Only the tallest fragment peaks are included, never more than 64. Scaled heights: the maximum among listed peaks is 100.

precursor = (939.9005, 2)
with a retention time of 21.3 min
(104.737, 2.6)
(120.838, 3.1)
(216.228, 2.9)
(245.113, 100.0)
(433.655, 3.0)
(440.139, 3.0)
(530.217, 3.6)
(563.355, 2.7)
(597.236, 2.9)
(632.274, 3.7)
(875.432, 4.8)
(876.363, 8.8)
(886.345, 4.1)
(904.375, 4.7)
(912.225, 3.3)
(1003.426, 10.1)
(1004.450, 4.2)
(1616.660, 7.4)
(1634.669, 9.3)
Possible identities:
1. EGSDSADK[GG]VSTGTGGGNPE	60%
Precursor neutral mass: 1877.786 Da
Labelled peaks:
  245.113 y2
  530.217 y6
  876.363 y10
  904.375 b8
  1003.426 b9
  1634.669 b17
  886.345 b8-H2O
  1616.660 b17-H2O

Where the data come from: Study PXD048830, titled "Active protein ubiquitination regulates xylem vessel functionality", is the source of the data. The sample was prepared from Arabidopsis thaliana. Conditions of this sample: material: seedling; treatment: dexamethasone (DEX); dose: 10 uM; time: 6 h; medium: Murashige and Skoog medium; extract: ubiquitin remnant (K-ε-GG) peptide immunoprecipitation. The proteins underwent trypsin digestion. Measured on Q Exactive Plus (HCD).